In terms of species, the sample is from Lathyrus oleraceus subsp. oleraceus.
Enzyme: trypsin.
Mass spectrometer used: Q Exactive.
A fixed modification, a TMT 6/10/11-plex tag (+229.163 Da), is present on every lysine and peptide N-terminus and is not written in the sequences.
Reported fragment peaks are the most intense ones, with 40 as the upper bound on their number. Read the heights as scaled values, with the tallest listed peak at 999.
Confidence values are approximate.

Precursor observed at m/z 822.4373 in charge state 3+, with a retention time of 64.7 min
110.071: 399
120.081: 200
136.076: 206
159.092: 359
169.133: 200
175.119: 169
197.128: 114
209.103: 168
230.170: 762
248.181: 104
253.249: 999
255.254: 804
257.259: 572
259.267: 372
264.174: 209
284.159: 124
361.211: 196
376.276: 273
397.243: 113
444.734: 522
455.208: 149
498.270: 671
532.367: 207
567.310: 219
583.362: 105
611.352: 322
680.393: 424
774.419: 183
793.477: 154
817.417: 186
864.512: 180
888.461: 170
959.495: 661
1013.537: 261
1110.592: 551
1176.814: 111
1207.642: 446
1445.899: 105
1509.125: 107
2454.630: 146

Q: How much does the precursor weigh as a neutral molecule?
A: 2464.290 Da; that is (m/z − 1.00728) times 3.

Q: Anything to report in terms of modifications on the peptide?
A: No, nothing to report.

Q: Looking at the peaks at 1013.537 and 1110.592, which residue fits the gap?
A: A residue mass of 97.053, that of proline (P), matches the observed gap of 97.055.

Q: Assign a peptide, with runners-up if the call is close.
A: MHLYNAWLPPPVAAQTAAER
Assignment confidence: 99%

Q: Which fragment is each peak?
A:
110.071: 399 Imm-H
120.081: 200 unknown
136.076: 206 Imm-Y
159.092: 359 Imm-W
169.133: 200 int. PV-CO
175.119: 169 y1
197.128: 114 int. PV
209.103: 168 unknown
230.170: 762 tag ion
248.181: 104 unknown
253.249: 999 unknown
255.254: 804 unknown
257.259: 572 unknown
259.267: 372 unknown
264.174: 209 unknown
284.159: 124 unknown
361.211: 196 b1
376.276: 273 unknown
397.243: 113 unknown
444.734: 522 b5^2+
455.208: 149 unknown
498.270: 671 b2
532.367: 207 unknown
567.310: 219 unknown
583.362: 105 a3
611.352: 322 b3
680.393: 424 unknown
774.419: 183 b4
793.477: 154 unknown
817.417: 186 y8
864.512: 180 unknown
888.461: 170 b5
959.495: 661 b6
1013.537: 261 y10
1110.592: 551 y11
1176.814: 111 unknown
1207.642: 446 y12
1445.899: 105 unknown
1509.125: 107 unknown
2454.630: 146 unknown

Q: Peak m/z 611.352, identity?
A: At m/z 611.352: b3, corresponding to the first 3 residues (MHL), charge 1+.